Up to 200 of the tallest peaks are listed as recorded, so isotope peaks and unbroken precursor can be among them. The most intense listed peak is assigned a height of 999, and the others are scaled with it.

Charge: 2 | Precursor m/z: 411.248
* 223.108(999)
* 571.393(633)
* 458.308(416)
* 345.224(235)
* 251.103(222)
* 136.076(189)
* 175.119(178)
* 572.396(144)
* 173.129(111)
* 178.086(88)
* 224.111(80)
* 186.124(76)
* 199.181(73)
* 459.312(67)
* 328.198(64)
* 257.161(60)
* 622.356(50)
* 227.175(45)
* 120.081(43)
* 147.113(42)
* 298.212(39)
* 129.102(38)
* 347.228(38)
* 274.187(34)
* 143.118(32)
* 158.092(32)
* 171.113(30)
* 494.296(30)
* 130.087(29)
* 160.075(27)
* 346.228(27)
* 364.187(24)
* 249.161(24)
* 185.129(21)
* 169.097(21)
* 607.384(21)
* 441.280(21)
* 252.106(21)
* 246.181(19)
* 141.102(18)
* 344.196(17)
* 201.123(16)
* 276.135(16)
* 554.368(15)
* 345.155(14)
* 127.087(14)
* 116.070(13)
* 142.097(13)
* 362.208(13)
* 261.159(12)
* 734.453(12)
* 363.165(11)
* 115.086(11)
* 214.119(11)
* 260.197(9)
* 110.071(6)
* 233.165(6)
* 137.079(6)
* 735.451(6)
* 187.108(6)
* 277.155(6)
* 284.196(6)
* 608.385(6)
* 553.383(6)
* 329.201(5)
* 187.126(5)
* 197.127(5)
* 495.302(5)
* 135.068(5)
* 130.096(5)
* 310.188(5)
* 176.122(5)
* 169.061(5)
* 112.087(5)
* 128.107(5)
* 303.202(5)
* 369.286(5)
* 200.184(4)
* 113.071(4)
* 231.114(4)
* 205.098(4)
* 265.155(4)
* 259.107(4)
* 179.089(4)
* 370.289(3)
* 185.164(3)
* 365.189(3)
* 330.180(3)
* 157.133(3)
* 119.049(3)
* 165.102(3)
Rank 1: SYLIAVR
Reliability: 99%
Formula: C38H64N10O10
Calculated mass: 820.4807 Da
Cleavages seen: 6 of 6
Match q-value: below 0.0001
Ions assigned: a2 (223.108), y5 (571.393), y4 (458.308), y3 (345.224), b2 (251.103), Imm-Y (136.076), y1 (175.119), y5 M+1 (572.396), a2 M+1 (224.111), LI-CO internal (199.181), y4 M+1 (459.312), y3-NH3 (328.198), y2-NH3 (257.161), LI internal (227.175), LIA internal (298.212), y2 (274.187), AV-CO internal (143.118), y1-NH3 (158.092), AV internal (171.113), y3 M+1 (346.228), b3 (364.187), YL-CO internal (249.161), IA internal (185.129), y4-NH3 (441.280), b2 M+1 (252.106), y5-NH3 (554.368), y6 (734.453), Imm-Y M+1 (137.079), y6 M+1 (735.451), YL internal (277.155), IAV internal (284.196), y3-NH3 M+1 (329.201), y1 M+1 (176.122), Imm-R-NH3 (112.087), LI-CO internal M+1 (200.184), b3 M+1 (365.189), IA-CO internal (157.133)

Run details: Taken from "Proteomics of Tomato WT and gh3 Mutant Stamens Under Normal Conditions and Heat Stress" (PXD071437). The sample is from Solanum lycopersicum. Conditions of this sample: strain: Micro-Tom; material: stamens from 10 mm floral buds. Protein digestion was performed with trypsin. Instrument = Q Exactive.